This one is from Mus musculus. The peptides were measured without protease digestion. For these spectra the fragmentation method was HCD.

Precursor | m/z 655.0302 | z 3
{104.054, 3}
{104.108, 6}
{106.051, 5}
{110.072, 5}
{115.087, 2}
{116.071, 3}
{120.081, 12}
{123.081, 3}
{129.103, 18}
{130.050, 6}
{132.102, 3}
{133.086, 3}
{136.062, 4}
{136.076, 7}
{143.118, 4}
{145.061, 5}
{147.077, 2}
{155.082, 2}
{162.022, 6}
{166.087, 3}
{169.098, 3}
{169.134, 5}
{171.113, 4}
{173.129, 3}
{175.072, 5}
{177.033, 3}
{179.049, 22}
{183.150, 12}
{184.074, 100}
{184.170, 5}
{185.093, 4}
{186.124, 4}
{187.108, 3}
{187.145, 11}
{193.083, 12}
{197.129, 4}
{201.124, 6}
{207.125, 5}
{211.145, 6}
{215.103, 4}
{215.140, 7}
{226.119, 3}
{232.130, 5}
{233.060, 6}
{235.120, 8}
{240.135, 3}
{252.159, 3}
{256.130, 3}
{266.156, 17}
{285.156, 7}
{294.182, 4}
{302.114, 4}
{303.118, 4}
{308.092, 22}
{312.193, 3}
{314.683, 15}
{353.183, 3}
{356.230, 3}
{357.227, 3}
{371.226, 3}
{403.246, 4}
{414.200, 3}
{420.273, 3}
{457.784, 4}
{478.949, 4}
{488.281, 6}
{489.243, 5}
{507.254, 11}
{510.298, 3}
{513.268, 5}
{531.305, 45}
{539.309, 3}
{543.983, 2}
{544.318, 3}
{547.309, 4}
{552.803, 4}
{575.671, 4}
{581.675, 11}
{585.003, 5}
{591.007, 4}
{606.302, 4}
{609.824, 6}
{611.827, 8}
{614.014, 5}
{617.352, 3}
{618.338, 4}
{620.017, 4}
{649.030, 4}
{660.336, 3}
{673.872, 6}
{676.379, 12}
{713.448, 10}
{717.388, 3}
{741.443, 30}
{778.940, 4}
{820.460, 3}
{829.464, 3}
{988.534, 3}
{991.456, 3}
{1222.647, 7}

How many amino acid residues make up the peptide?
17 amino acid residues.

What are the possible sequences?
RVFQPLPHENKPLTLSS (confidence 0.99)

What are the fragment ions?
106.05 y1, 193.08 y2, 617.35 y6, 988.53 y9, 1222.65 y11, 611.83 y11²⁺, 403.25 b3, 531.31 b4, 266.16 b4²⁺, 314.68 b5²⁺, 741.44 b6, 371.23 b6²⁺, 488.28 b8²⁺, 552.80 b9²⁺, 609.82 b10²⁺, 673.87 b11²⁺, 778.94 b13²⁺, 829.46 b14²⁺, 175.07 y2-H2O, 820.46 b14-H2O²⁺, 713.45 a6, 649.03 precursor-H2O³⁺, 294.18 internal PLT-H2O, 312.19 internal PLT, 606.30 internal PHENK, 110.07 imm H, 120.08 imm F

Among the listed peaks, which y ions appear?
y1, y2, y6, y9 and y11.

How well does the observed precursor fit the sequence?
Theory gives m/z 655.0302; the error is then 0.0 ppm.

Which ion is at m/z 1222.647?
m/z: 1222.647 | Ion: y11 | Description: the last 11 residues (PHENKPLTLSS), charge 1+